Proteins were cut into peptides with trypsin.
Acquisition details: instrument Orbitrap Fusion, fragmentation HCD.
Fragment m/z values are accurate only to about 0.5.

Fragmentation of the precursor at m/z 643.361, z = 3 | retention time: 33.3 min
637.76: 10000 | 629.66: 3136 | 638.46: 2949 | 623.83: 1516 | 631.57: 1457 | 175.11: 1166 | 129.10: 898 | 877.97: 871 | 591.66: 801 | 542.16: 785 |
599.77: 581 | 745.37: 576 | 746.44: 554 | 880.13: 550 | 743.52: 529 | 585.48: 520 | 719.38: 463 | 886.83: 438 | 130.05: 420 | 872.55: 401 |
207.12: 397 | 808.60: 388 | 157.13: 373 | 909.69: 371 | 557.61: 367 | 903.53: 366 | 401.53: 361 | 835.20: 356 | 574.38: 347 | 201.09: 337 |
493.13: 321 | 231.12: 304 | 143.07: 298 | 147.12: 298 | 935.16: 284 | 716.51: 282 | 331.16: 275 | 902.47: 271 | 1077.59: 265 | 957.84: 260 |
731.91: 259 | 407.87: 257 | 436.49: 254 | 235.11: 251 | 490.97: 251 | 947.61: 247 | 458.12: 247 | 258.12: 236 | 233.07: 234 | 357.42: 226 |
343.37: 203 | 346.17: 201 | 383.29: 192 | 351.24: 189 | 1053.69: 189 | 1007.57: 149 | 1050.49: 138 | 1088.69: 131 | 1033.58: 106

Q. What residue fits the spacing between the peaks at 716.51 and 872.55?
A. A gap of 156.04 fits arginine (R), residue mass 156.10.

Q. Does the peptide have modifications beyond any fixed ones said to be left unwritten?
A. No, nothing to report.

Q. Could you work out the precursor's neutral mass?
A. 1927.061 Da [(m/z − 1.00728) × 3].

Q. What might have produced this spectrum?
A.
  RGVSREEIEREVSILR: confident

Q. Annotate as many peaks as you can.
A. 175.11 -> y1 | 716.51 -> y6 | 872.55 -> y7 | 808.60 -> y13^2 | 591.66 -> y15^3 | 129.10 -> a1 | 637.76 -> precursor-18^3

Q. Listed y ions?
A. y1, y6, y7, y13 and y15.

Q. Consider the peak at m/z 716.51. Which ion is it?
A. m/z 716.51, ion y6, the last 6 residues (EVSILR), charge 1+.

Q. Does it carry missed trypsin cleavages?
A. 3, namely after R1, R5 and R10.